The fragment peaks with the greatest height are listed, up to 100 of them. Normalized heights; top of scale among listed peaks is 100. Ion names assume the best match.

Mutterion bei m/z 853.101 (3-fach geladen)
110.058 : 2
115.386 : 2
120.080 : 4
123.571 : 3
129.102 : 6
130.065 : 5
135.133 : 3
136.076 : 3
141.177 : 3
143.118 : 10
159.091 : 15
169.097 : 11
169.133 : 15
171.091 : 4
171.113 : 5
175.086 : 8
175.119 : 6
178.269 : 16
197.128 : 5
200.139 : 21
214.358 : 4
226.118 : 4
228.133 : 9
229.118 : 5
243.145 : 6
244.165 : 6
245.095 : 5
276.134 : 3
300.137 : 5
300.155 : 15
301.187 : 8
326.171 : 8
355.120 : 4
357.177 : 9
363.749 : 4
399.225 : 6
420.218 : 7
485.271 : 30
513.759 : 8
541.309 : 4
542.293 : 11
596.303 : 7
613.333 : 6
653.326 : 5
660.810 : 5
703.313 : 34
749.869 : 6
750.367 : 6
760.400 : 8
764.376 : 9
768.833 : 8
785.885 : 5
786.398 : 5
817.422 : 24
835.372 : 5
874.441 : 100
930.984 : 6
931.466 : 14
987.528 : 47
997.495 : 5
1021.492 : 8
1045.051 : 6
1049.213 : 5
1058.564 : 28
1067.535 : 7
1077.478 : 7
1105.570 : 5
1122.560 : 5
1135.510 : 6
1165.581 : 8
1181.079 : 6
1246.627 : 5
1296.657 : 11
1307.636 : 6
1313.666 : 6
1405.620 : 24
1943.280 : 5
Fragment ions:
* 244.165 = y2 +PK
* 301.187 = y3 +G
* 485.271 = y5 +PS
* 613.333 = y6 +Q
* 760.400 = y7 +F
* 817.422 = y8 +G
* 874.441 = y9 +G
* 987.528 = y10 +L
* 1058.564 = y11 +A
* 171.113 = b2 +AV
* 300.155 = b3 +E
* 399.225 = b4 +V
* 750.367 = b12²⁺
* 785.885 = b13²⁺ +A
* 129.102 = y1-H2O
* 596.303 = y6-NH3
* 143.118 = a2
* 200.139 = internal VQ-CO
* 226.118 = internal QP
* 228.133 = internal VQ
* 229.118 = internal VE
* 245.095 = internal PM(ox)
* 276.134 = internal FQ
* 357.177 = internal EVQ
* 120.080 = Imm-F
* 159.091 = Imm-W
Peptide call: AVEVQNK(cm)PM(ox)IEWALGGFQPSGPK
Reliability: 60%

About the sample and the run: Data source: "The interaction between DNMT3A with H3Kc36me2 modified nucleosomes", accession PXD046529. The sample under study is from Homo sapiens. Recorded for this sample: material: recombinant DNMT3A1 (1-427) in complex with H3Kc36me2 nucleosomes; treatment: EDC/sulfo-NHS cross-linking; extract: gel bands above DNMT3A1 1-427, tryptic digest. Digest: trypsin. The instrument used was Orbitrap Fusion Lumos.